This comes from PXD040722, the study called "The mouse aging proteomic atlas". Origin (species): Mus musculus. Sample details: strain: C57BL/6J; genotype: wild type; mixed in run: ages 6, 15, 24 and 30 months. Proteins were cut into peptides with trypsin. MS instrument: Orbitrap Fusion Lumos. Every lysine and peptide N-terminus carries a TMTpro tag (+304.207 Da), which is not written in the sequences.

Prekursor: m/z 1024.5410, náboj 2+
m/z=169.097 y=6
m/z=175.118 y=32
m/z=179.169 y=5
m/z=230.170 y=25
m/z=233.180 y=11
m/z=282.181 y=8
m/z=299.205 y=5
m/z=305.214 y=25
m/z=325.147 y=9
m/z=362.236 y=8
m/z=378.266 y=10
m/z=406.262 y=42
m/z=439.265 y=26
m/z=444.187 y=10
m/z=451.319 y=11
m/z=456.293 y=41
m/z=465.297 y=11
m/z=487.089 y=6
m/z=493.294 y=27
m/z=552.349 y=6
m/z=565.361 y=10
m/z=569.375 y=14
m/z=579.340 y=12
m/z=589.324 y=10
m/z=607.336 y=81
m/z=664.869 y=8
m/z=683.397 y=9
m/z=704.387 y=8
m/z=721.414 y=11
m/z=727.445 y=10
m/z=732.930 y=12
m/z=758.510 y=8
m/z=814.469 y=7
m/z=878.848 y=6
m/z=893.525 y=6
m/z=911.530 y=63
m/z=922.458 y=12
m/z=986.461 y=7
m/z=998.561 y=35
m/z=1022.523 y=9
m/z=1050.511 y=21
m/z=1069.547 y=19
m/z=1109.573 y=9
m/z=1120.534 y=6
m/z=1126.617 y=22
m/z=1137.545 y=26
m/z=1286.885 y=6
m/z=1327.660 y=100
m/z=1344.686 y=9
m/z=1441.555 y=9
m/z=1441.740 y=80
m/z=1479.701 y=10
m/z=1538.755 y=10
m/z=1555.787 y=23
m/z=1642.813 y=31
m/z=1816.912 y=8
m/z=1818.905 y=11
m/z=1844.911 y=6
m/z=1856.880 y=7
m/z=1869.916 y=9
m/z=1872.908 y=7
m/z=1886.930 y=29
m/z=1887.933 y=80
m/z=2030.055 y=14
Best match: TSNPW(diox)QSPSGTLPALR, probability 90%
Elemental formula: C83[13C]7H143N23[15N]2O29
Calculated monoisotopic mass: 2047.0659 Da
Precursor error: +0.8 ppm
Share of listed intensity explained: 69%
Protein match: Metaxin-1 (Mtx1, P47802)
Taxon: Mus musculus
Explained peaks: y1 = 175.118 | y4 = 456.293 | y5 = 569.375 | y7 = 727.445 | y8 = 814.469 | y9 = 911.530 | y10 = 998.561 | y11 = 1126.617 | y12 = 1344.686 | y13 = 1441.740 | y14 = 1555.787 | y15 = 1642.813 | b1 = 406.262 | b2 = 493.294 | b3 = 607.336 | b4 = 704.387 | b5 = 922.458 | b6 = 1050.511 | b7 = 1137.545 | b11 = 1479.701 | y4-NH3 = 439.265 | y5-NH3 = 552.349 | y9-H2O = 893.525 | y12-NH3 = 1327.660 | y14-NH3 = 1538.755 | b3-H2O = 589.324 | a1 = 378.266 | a2 = 465.297 | a3 = 579.340 | a6 = 1022.523 | int(PA) = 169.097 | int(LPA) = 282.181 | int(PW(diox)Q) = 444.187 | tag ion = 305.214